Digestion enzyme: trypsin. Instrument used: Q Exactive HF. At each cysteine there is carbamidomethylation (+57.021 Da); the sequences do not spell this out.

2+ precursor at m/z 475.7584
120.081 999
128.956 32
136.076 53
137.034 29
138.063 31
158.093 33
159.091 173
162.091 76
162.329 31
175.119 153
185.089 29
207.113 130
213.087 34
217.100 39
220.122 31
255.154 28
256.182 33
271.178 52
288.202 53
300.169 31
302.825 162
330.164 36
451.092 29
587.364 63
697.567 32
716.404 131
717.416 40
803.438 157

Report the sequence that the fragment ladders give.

Converting the precursor at m/z 475.7584 (2+) to neutral mass gives 949.502 Da.

y series from the C-terminal end, starting value H2O + H+ (19.018):
y1 175.119: +156.101 = R
y2 288.202: +113.083 = L/I
y4 587.364: +299.162 = possibly L/I + W (order not shown)
y5 716.404: +129.040 = E
y6 803.438: +87.034 = S
The whole peptide (MH+) lies 147.07 above the last y ion, matching F

From these steps alone: FSE{299.162}LR. L is written for L/I.

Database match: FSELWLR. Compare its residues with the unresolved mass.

The gap of 299.162 is LW, calculated 299.163.
Whole peptide: calculated 949.502 Da, measured 949.502.

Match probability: 99%
Annotated peaks: 120.081 [Imm-F], 158.093 [y_1-NH3], 159.091 [Imm-W], 175.119 [y_1], 207.113 [a_2], 271.178 [y_2-NH3], 288.202 [y_2], 300.169 [internal-LW], 330.164 [internal-SEL], 587.364 [y_4], 716.404 [y_5], 803.438 [y_6]